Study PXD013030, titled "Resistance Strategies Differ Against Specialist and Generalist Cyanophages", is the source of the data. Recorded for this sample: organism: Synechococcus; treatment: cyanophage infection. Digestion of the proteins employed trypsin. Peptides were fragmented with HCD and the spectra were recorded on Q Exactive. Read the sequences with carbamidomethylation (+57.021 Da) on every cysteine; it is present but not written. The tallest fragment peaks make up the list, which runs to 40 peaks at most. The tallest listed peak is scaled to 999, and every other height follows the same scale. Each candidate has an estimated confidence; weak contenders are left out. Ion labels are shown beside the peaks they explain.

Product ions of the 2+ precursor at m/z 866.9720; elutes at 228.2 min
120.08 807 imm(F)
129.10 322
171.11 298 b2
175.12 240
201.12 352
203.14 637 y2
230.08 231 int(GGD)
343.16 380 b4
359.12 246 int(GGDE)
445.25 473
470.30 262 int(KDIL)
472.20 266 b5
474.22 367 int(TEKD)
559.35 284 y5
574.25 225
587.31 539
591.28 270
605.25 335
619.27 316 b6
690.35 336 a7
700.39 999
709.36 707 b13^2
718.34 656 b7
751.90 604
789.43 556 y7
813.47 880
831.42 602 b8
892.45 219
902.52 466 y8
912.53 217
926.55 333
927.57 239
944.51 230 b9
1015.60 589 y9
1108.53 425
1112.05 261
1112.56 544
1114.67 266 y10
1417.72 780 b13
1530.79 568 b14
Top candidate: LGGDEFVLLTEKDILA
Assignment confidence: 0.99
Elemental formula: C79H129N17O26 | Monoisotopic mass: 1731.9295 Da | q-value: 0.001 | Observed mass: 1731.929 Da | Specificity: one end was not made by the enzyme